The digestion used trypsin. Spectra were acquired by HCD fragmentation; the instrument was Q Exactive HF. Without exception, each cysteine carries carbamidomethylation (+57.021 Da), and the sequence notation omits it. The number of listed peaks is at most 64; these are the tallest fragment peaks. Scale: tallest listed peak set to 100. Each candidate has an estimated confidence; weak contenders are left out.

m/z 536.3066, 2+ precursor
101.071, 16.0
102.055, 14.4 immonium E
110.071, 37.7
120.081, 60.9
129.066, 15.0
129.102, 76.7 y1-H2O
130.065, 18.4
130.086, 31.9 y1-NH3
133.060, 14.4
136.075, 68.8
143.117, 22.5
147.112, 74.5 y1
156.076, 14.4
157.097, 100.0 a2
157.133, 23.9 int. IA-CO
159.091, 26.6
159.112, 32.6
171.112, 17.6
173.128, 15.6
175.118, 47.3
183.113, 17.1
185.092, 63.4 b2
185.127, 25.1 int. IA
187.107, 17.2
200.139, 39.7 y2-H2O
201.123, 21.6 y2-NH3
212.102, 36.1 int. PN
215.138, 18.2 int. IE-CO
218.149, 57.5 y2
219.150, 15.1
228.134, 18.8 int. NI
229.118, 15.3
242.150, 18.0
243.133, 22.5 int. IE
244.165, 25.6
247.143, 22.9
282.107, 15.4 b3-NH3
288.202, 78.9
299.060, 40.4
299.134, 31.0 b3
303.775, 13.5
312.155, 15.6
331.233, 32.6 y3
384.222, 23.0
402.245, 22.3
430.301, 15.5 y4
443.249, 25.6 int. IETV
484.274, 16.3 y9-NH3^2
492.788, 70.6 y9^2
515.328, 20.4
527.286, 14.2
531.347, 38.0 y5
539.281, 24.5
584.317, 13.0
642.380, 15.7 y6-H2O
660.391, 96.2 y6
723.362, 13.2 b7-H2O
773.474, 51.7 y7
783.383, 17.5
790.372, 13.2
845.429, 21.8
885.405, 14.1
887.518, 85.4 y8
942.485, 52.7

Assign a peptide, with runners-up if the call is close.
SPNIETVIAK
Conf.: very high
Close rivals: none

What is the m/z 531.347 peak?
m/z: 531.347 | Ion: y5 | Description: the last 5 residues (TVIAK), charge 1+

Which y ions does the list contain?
y1, y2, y3, y4, y5, y6, y7, y8 and y9.

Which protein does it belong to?
Alpha-adducin-like (LOC116291292, A0A6P8HNR1, Actinia tenebrosa), residues 450 to 459.